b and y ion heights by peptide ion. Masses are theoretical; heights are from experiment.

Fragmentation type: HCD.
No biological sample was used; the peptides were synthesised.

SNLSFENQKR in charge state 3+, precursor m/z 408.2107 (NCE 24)
<peaks>
175.12 <70> "y1"
202.08 <430> "b2"
273.16 <50> "y4^2+"
303.21 <30> "y2"
315.17 <30> "b3"
337.68 <100> "y5^2+"
411.22 <809> "y6^2+"
431.27 <30> "y3"
454.73 <999> "y7^2+"
511.27 <659> "y8^2+"
545.32 <180> "y4"
568.30 <80> "y9^2+"
674.36 <210> "y5"
821.43 <90> "y6"
908.46 <70> "y7"
</peaks>

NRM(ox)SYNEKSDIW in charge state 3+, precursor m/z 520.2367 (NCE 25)
<peaks>
205.10 <619> "y1"
253.11 <20> "b4^2+"
271.15 <20> "b2"
318.18 <30> "y2"
334.64 <10> "b5^2+"
391.67 <20> "b6^2+"
418.19 <40> "b3"
505.22 <130> "b4"
563.75 <50> "b9^2+"
621.26 <589> "b10^2+"
648.34 <40> "y5"
668.28 <130> "b5"
677.81 <999> "b11^2+"
722.83 <30> "y11^2+"
777.38 <50> "y6"
782.33 <80> "b6"
891.42 <110> "y7"
911.37 <230> "b7"
1039.46 <20> "b8"
</peaks>

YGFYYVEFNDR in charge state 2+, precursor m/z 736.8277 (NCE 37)
<peaks>
175.12 <539> "y1"
221.09 <480> "b2"
290.15 <50> "y2"
368.16 <410> "b3"
404.19 <90> "y3"
531.22 <50> "b4"
551.26 <470> "y4"
680.30 <539> "y5"
779.37 <809> "y6"
942.43 <999> "y7"
1105.49 <549> "y8"
1252.56 <80> "y9"
1309.58 <170> "y10"
</peaks>

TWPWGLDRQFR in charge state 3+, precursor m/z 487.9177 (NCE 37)
<peaks>
175.12 <200> "y1"
288.13 <160> "b2"
303.68 <130> "y4^2+"
322.19 <20> "y2"
361.19 <10> "y5^2+"
446.24 <240> "y7^2+"
450.25 <80> "y3"
539.28 <450> "y8^2+"
587.81 <999> "y9^2+"
606.35 <60> "y4"
</peaks>

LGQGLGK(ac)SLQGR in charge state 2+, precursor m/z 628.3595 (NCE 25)
<peaks>
171.11 <50> "b2"
175.12 <30> "y1"
232.14 <250> "y2"
299.17 <220> "b3"
356.19 <170> "b4"
360.20 <170> "y3"
394.22 <10> "y7^2+"
450.77 <20> "y8^2+"
469.28 <180> "b5"
473.28 <100> "y4"
479.28 <40> "y9^2+"
526.30 <50> "b6"
543.31 <430> "y10^2+"
560.32 <460> "y5"
571.82 <290> "y11^2+"
696.40 <90> "b7"
730.42 <180> "y6"
783.44 <40> "b8"
787.44 <999> "y7"
896.52 <40> "b9"
900.53 <170> "y8"
957.55 <549> "y9"
1024.58 <80> "b10"
1085.61 <10> "y10"
1142.63 <30> "y11"
</peaks>